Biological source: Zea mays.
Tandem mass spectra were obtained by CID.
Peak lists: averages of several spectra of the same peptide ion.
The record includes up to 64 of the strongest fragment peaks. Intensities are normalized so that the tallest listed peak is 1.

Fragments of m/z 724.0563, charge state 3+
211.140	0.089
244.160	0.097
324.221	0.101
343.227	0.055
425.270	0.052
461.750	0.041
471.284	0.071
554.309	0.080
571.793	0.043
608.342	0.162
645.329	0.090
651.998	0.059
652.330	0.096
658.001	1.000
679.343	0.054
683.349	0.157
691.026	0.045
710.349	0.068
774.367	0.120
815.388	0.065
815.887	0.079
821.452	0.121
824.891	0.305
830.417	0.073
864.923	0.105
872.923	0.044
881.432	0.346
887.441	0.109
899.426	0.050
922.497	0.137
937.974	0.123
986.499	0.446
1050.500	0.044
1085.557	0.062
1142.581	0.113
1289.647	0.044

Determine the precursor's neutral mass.
Multiplying (m/z − 1.00728) by 3 gives a neutral mass of 2169.147 Da.

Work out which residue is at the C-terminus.
Lysine [K].

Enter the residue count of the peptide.
It has 19 residues.

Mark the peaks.
244.160 → y2 +PK
343.227 → y3 +V
471.284 → y4 +Q
608.342 → y5 +H
821.452 → y7 +NV
922.497 → y8 +T
461.750 → y8^2
1142.581 → y10 +GY
571.793 → y10^2
1289.647 → y11 +F
645.329 → y11^2
774.367 → y13^2 +EE
824.891 → y14^2 +T
881.432 → y15^2 +I
937.974 → y16^2 +L
986.499 → y17^2 +P
658.001 → y17^3
691.026 → y18^3 +V
815.887 → y14-18^2
872.923 → y15-17^2
1085.557 → precursor^2
211.140 → int. PL
324.221 → int. PLI
425.270 → int. PLIT
554.309 → int. PLITE
683.349 → int. PLITEE

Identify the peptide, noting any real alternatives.
VVPLITEEFGYTNVHQVPK, secure, 99%